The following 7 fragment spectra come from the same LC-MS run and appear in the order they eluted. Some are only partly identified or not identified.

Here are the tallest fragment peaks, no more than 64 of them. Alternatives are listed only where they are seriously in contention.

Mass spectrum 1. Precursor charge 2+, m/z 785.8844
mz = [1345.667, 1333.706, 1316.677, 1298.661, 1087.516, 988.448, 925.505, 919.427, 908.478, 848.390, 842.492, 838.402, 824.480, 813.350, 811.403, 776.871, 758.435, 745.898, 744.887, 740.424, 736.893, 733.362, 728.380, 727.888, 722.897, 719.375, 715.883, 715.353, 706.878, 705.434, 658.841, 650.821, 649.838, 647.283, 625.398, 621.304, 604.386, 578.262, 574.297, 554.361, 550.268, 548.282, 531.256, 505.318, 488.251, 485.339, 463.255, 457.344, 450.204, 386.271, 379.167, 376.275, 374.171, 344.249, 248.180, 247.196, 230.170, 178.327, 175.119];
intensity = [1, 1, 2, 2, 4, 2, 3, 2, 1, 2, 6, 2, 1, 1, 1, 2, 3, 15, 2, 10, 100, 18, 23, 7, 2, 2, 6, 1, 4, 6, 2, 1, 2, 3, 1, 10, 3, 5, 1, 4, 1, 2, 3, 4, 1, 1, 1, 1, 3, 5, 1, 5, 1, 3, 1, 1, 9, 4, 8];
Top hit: [+229.1629]-C[+45.9877]AQC[+45.9877]HTVEK[+229.1629] selected as M+2 (fairly high)
Bonds covered: 8 of 8 | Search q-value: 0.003
Peaks accounted for: 230.170 [tag ion], 376.275 [y1+], 379.167 [b1+], 450.204 [b2+], 505.318 [y2+], 550.268 [a3+], 578.262 [b3+], 604.386 [y3+], 705.434 [y4+], 824.480 [y5-H2O+], 842.492 [y5+]

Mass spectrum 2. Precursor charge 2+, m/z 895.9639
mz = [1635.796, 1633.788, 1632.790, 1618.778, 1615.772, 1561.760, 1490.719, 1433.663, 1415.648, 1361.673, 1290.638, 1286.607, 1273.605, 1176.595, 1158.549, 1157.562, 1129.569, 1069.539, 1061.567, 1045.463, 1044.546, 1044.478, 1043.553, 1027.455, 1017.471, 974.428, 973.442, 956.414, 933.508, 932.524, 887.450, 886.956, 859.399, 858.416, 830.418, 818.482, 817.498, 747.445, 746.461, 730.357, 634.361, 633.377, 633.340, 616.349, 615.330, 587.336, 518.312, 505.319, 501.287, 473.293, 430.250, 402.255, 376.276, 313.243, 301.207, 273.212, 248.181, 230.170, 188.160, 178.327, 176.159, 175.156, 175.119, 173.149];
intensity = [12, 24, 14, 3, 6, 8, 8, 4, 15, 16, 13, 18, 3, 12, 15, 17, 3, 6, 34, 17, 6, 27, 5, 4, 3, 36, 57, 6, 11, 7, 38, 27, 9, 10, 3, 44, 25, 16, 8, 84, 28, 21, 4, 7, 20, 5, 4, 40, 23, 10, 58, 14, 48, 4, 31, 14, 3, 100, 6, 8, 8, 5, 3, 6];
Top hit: [+229.1629]-AEANDQDAIQ[+0.9840]EK[+229.1629] (medium); or [+229.1629]-AEANDQ[+0.9840]DAIQEK[+229.1629] (very low)
Peaks accounted for, taking the likeliest candidate: 230.170 [tag ion], 273.212 [a1+], 301.207 [b1+], 376.276 [y1+], 402.255 [a2+], 430.250 [b2+], 473.293 [a3+], 501.287 [b3+], 505.319 [y2+], 587.336 [a4+], 615.330 [b4+], 616.349 [y3-H2O+], 634.361 [y3+], 730.357 [b5+], 747.445 [y4+], 818.482 [y5+], 830.418 [a6+], 858.416 [b6+], 886.956 [parent-H2O++], 887.450 [parent-NH3++], 933.508 [y6+], 956.414 [b7-NH3+], 973.442 [b7+], 1027.455 [b8-NH3+], 1043.553 [y7-H2O+], 1044.478 [b8+], 1044.546 [y7-NH3+], 1061.567 [y7+], 1129.569 [a9+], 1157.562 [b9+], 1176.595 [y8+], 1273.605 [y9-NH3+], 1286.607 [b10+], 1290.638 [y9+], 1361.673 [y10+], 1415.648 [b11+], 1490.719 [y11+]

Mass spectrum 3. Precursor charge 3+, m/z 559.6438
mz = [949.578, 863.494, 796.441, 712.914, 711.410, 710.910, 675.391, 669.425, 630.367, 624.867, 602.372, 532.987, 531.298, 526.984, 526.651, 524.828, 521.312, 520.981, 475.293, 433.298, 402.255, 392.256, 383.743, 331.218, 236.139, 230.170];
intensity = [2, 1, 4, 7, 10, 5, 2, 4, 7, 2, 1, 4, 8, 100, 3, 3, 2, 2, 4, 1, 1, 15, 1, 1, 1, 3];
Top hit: [+229.1629]-TAQVPS[+79.9663]PPRGK[+229.1629] selected as M+1 (low)
Peaks accounted for: 230.170 [tag ion], 331.218 [b1+], 383.743 [y5-NH3++], 392.256 [y5++], 402.255 [b2+], 433.298 [y2+], 475.293 [y7-H3PO4++], 524.828 [y8-H3PO4++], 526.651 [parent-H3PO4+++], 526.984 [parent-H3PO4+++ M+1], 669.425 [y4-NH3+], 949.578 [y7-H3PO4+]

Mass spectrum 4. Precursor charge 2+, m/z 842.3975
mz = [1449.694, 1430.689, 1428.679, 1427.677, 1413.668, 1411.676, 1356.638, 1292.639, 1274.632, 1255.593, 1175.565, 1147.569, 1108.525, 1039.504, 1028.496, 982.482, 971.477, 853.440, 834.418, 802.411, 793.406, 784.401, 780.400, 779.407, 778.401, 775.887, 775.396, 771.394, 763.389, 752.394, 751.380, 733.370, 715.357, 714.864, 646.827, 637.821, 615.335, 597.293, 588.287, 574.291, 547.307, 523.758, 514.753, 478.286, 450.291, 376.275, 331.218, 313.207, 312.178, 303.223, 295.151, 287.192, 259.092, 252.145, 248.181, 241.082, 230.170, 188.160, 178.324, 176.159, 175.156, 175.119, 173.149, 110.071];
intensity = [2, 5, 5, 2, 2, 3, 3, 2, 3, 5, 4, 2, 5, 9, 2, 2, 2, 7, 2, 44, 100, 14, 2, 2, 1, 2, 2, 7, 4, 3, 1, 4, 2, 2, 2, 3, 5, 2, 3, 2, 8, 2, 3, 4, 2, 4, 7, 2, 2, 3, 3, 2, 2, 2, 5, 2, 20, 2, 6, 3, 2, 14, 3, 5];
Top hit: [+229.1629]-TFS[+79.9663]GQ[+0.9840]THGFVHR (fairly high)
Bonds covered: 9 of 11
Peaks accounted for: 110.071 [immonium H], 175.119 [y1+], 230.170 [tag ion], 295.151 [y2-NH3+], 303.223 [a1+], 312.178 [y2+], 331.218 [b1+], 450.291 [a2+], 478.286 [b2+], 514.753 [b8-H3PO4++], 547.307 [b3-H3PO4+], 588.287 [b9-H3PO4++], 615.335 [y5+], 637.821 [b10-H3PO4++], 733.370 [b5-H3PO4+], 752.394 [y6+], 793.406 [parent-H3PO4++], 834.418 [b6-H3PO4+], 853.440 [y7+], 971.477 [b7-H3PO4+], 982.482 [y8+], 1028.496 [b8-H3PO4+], 1039.504 [y9+], 1108.525 [y10-H3PO4+], 1175.565 [b9-H3PO4+], 1255.593 [y11-H3PO4+], 1274.632 [b10-H3PO4+]

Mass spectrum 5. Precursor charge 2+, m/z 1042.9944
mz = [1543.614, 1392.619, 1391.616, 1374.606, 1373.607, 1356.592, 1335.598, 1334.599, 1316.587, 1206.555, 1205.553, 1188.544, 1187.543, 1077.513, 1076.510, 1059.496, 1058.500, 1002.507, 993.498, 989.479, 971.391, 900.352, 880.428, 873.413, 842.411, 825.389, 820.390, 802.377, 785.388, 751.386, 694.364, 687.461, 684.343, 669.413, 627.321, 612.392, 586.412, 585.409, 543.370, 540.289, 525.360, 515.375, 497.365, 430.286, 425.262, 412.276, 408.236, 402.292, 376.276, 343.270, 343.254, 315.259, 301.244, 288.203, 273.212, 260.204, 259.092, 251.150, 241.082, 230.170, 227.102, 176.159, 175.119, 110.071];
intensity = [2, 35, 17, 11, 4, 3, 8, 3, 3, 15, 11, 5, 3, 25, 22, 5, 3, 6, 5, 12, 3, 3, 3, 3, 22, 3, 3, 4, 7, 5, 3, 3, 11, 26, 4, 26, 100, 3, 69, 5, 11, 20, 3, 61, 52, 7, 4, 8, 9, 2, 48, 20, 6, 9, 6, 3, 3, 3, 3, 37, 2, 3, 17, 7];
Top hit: [+229.1629]-LSLC[+47.9847]GEESFGTGSDHIR (fairly high)
Bonds covered: 16 of 16 | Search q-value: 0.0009
Peaks accounted for: 110.071 [immonium H], 175.119 [y1+], 230.170 [tag ion], 241.082 [int(EE-H2O)], 251.150 [int(HI)], 259.092 [int(EE)], 288.203 [y2+], 315.259 [a1+], 343.254 [b1+], 402.292 [a2+], 408.236 [y3-NH3+], 412.276 [b2-H2O+], 425.262 [y3+], 430.286 [b2+], 515.375 [a3+], 525.360 [b3-H2O+], 540.289 [y4+], 543.370 [b3+], 627.321 [y5+], 684.343 [y6+], 694.364 [b4+], 751.386 [b5+], 785.388 [y7+], 825.389 [y8-NH3+], 842.411 [y8+], 880.428 [b6+], 989.479 [y9+], 1058.500 [y10-H2O+], 1076.510 [y10+], 1077.513 [y10+ M+1], 1187.543 [y11-H2O+], 1205.553 [y11+], 1206.555 [y11+ M+1], 1316.587 [y12-H2O+], 1334.599 [y12+], 1373.607 [y13-H2O+], 1391.616 [y13+]

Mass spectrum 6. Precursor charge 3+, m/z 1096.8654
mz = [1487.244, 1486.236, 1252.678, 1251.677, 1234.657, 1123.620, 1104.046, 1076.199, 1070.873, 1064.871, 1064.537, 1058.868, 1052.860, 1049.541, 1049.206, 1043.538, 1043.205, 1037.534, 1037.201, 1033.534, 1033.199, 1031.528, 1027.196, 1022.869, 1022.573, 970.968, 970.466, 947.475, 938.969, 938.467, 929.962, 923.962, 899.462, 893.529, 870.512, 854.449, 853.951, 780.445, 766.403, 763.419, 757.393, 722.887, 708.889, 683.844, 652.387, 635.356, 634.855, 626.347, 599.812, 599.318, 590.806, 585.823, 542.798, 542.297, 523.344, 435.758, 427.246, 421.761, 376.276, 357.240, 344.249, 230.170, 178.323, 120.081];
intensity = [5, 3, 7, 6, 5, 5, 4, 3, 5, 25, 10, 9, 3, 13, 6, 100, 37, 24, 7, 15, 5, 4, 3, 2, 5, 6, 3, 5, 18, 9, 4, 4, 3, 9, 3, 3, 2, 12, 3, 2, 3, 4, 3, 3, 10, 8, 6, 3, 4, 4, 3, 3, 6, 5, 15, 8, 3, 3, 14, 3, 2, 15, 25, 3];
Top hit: [+229.1629]-RRAGAEGSS[+79.9663]NVFSM[+15.9949]FDQTQIQEFK[+229.1629] selected as M+1 (low); or [+229.1629]-RRAGAEGS[+79.9663]SNVFSM[+15.9949]FDQTQIQEFK[+229.1629] selected as M+1 (very low)
Peaks accounted for, taking the likeliest candidate: 120.081 [immonium F], 230.170 [tag ion], 376.276 [y1+], 427.246 [b6-NH3++], 435.758 [b6++], 523.344 [y2+], 542.297 [b9-H3PO4++], 542.798 [b9-H3PO4++ M+1], 599.318 [b10-H3PO4++], 635.356 [y3-NH3+], 652.387 [y3+], 763.419 [y4-NH3+], 780.445 [y4+], 870.512 [b6+], 893.529 [y5+], 938.467 [y13-H2O++], 938.969 [y13-H2O++ M+1], 970.466 [b16-H3PO4++], 970.968 [b16-H3PO4++ M+1]

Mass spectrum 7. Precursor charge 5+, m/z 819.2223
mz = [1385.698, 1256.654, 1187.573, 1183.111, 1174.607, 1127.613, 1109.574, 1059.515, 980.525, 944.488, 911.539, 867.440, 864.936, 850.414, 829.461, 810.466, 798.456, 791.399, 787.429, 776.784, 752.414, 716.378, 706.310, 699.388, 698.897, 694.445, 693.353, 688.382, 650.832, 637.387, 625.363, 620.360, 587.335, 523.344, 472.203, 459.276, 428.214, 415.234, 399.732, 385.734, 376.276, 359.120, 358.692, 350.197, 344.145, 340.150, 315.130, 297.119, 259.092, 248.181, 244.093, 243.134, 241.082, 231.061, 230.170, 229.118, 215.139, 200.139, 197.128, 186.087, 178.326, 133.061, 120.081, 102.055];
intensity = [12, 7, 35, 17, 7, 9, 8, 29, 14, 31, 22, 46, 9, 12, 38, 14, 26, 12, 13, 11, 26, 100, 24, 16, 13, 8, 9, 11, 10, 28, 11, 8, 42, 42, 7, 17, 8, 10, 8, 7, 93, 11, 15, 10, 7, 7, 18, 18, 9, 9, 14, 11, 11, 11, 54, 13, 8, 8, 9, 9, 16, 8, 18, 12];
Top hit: [+229.1629]-AGTQELDDQIQANLPDEK[+229.1629]VLSEEEIDDNFK[+229.1629] selected as M+1 (medium); or [+229.1629]-AGTQELDDQIQAN[+0.9840]LPDEK[+229.1629]VLSEEEIDDNFK[+229.1629] (very low); or [+229.1629]-AGTQELDDQIQ[+0.9840]ANLPDEK[+229.1629]VLSEEEIDDNFK[+229.1629] (very low)
Peaks accounted for, taking the likeliest candidate: 102.055 [immonium E], 120.081 [immonium F], 186.087 [int(AN)], 215.139 [int(EL-CO)], 229.118 [int(LD)], 230.170 [tag ion], 231.061 [int(DD)], 241.082 [int(EE-H2O)], 243.134 [int(EL)], 244.093 [int(DQ)], 259.092 [int(EE)], 344.145 [int(LDD)], 359.120 [int(DDQ)], 376.276 [y1+], 459.276 [b3+], 472.203 [int(LDDQ)], 523.344 [y2+], 587.335 [b4+], 620.360 [y3-NH3+], 637.387 [y3+], 688.382 [a5+], 699.388 [int(PDEK[+229.1629])], 716.378 [b5+], 752.414 [y4+], 798.456 [int(PDEK[+229.1629]V)], 829.461 [b6+], 850.414 [y5-NH3+], 867.440 [y5+], 911.539 [int(PDEK[+229.1629]VL)], 944.488 [b7+], 980.525 [y6+], 1059.515 [b8+], 1109.574 [y7+], 1174.607 [y16-NH3++], 1183.111 [y16++], 1187.573 [b9+]

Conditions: Derived from Mus musculus. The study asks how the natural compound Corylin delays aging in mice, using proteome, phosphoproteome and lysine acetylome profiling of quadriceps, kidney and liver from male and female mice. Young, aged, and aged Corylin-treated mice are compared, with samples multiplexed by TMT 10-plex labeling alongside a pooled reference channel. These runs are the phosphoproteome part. Digest: trypsin. Acquired on Orbitrap Fusion Lumos.